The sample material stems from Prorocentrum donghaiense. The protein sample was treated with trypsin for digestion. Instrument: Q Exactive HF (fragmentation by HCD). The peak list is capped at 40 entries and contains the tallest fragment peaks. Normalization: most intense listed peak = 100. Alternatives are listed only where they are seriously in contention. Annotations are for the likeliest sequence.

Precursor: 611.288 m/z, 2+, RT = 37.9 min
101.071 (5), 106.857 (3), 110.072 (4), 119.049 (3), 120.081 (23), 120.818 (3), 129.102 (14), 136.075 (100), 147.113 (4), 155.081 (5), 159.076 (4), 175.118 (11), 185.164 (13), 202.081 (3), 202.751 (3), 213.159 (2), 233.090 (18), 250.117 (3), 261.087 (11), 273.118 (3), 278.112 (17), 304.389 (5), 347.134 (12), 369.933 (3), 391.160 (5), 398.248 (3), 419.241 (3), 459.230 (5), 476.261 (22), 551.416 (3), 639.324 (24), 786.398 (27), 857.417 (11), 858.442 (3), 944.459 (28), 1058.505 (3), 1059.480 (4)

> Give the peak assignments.
175.118 (y1 +R), 419.241 (y3 +PF), 476.261 (y4 +G), 639.324 (y5 +Y), 786.398 (y6 +F), 857.417 (y7 +A), 944.459 (y8 +S), 1058.505 (y9 +N), 278.112 (b2 +YN), 459.230 (y4-NH3), 261.087 (b2-NH3), 347.134 (b3-H2O), 250.117 (a2), 155.081 (internal GP), 159.076 (internal SA), 202.081 (internal NS), 273.118 (internal NSA), 120.081 (Imm-F), 136.075 (Imm-Y)

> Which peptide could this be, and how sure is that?
YNSAFYGPFR (almost certain)